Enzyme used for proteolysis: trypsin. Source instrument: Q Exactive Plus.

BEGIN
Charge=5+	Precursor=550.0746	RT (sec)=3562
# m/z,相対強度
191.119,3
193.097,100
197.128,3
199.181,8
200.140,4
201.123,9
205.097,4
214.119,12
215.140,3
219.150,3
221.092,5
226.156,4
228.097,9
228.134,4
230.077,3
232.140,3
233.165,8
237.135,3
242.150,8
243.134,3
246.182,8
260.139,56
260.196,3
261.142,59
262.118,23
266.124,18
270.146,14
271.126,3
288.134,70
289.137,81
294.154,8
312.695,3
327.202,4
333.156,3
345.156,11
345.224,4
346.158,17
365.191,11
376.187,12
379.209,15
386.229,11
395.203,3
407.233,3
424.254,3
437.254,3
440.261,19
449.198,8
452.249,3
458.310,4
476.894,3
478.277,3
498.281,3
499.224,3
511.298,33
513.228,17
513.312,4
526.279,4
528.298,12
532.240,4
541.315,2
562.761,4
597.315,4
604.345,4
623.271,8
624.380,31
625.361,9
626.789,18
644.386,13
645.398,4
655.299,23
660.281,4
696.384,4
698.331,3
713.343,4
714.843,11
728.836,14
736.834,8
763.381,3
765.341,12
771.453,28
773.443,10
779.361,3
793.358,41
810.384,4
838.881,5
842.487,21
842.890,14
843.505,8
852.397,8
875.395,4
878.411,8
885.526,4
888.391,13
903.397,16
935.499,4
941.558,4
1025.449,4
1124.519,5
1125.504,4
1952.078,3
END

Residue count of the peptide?
It has 23 residues.

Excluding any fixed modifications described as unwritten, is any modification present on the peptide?
Yes. Mods: carbamidomethylation on C3 and carbamidomethylation on H21.

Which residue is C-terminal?
It is lysine (K).

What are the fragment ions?
y2 = 246.182; y3 = 440.261; y4 = 511.298; y5 = 624.380; y5++ = 312.695; y6 = 771.453; y6++ = 386.229; y7 = 842.487; y8 = 941.558; b2 = 221.092; b6 = 765.341; b10++ = 623.271; b12++ = 736.834; b14++ = 838.881; b15++ = 903.397; a2 = 193.097; internal QGF = 333.156; internal HVQ = 365.191; internal FEV = 376.187; internal LAH(+57.02) = 379.209; internal LAH(+57.02)V = 478.277; internal FLAH(+57.02) = 526.279

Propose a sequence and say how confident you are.
GYC(+57.02)DRIDVEHVQGFEVAFLAH(+57.02)VK [fairly confident]

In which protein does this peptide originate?
ATP synthase subunit alpha (PTTT1_LOCUS15819, A0A8J9S2W4), residues 463 to 485; it is shared, with other genes numbering 1.

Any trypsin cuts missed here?
Total missed: 1 (after R5).